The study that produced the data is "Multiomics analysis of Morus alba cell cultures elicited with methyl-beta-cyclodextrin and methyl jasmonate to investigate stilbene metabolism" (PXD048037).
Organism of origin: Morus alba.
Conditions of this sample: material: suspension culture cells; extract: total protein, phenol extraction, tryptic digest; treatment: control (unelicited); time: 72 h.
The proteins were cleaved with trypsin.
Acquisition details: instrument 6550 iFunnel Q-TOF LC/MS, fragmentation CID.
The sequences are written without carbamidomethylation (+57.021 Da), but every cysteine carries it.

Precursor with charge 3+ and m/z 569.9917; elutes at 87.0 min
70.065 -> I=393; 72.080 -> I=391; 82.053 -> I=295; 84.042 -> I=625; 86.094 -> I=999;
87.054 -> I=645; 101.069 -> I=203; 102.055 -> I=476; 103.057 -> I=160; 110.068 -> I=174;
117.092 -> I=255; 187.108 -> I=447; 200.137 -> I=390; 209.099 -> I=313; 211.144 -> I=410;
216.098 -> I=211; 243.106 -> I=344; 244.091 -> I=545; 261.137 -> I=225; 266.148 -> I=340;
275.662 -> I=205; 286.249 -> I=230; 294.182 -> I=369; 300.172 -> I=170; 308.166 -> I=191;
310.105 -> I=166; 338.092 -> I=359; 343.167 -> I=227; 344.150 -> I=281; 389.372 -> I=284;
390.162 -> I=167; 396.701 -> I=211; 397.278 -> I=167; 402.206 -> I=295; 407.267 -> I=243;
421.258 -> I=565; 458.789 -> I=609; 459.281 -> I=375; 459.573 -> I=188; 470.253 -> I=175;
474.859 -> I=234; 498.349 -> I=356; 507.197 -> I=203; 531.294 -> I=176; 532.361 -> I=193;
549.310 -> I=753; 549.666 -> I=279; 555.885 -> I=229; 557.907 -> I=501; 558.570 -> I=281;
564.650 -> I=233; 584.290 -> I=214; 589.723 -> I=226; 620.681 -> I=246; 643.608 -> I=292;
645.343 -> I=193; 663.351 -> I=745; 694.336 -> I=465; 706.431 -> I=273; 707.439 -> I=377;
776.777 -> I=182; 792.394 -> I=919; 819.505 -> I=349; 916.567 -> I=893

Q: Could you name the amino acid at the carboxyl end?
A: K, lysine.

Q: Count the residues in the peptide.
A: It has 14 residues.

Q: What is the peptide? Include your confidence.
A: HAVIQNEPLWIIFK
Certainty: very high

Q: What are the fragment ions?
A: y2+ (294.182); y3+ (407.267); y5+ (706.431); y6+ (819.505); y7+ (916.567); y7++ (458.789); b3+ (308.166); b4+ (421.258); b5+ (549.310); b6+ (663.351); b7+ (792.394); b7++ (396.701); b5-H2O+ (531.294); b6-H2O+ (645.343); Imm-P (70.065); Imm-V (72.080); Imm-L/I (86.094); Imm-N (87.054); Imm-E (102.055)

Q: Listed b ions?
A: b3, b4, b5, b6 and b7.

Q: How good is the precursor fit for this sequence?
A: The m/z should be 569.9909 in theory, so the error is +1.4 ppm.

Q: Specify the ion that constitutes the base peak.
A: It is Imm-L/I at m/z 86.094: the immonium ion of leucine or isoleucine.